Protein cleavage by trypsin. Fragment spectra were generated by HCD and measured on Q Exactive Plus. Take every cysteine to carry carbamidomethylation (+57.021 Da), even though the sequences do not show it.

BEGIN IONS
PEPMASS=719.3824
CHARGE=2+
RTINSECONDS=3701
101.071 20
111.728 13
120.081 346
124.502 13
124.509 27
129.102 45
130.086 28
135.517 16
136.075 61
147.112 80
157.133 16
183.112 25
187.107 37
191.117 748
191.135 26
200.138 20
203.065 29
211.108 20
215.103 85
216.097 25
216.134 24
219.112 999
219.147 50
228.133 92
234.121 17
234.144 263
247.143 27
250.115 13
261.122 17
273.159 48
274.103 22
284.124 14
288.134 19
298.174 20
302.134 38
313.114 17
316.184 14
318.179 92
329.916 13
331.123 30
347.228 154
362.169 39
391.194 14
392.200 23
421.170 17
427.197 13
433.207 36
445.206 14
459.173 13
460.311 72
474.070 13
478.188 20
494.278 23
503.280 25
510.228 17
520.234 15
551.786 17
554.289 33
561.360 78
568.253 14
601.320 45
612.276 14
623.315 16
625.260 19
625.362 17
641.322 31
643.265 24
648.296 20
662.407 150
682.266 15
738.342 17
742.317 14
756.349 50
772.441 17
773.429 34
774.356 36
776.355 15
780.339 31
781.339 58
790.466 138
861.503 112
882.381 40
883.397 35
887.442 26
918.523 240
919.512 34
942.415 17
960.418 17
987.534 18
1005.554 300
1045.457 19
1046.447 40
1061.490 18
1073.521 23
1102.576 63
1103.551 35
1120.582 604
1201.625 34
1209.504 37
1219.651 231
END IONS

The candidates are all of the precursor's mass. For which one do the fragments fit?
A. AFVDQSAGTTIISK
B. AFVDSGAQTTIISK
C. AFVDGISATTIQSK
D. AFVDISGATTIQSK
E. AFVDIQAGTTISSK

B.

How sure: 99%
Annotated peaks: 101.071 imm(Q), 120.081 imm(F), 129.102 y1-H2O+, 130.086 y1-NH3+, 147.112 y1+, 187.107 int VD-CO, 191.117 a2+, 203.065 int DS, 215.103 int VD, 216.097 int SGA, 216.134 y2-H2O+, 219.112 b2+, 219.147 int FV-CO, 234.144 y2+, 247.143 int FV, 284.124 int VDS-H2O, 298.174 int TTI-H2O, 302.134 int VDS, 316.184 int TTI, 318.179 b3+, 331.123 int DSGA, 347.228 y3+, 362.169 int FVD, 433.207 b4+, 460.311 y4+, 494.278 y10-H2O++, 503.280 y10++, 520.234 b5+, 551.786 y11-H2O++, 561.360 y5+, 601.320 y12-H2O++, 648.296 b7+, 662.407 y6+, 776.355 b8+, 790.466 y7+, 861.503 y8+, 918.523 y9+, 1005.554 y10+, 1073.521 b11-H2O+, 1102.576 y11-H2O+, 1103.551 y11-NH3+, 1120.582 y11+, 1219.651 y12+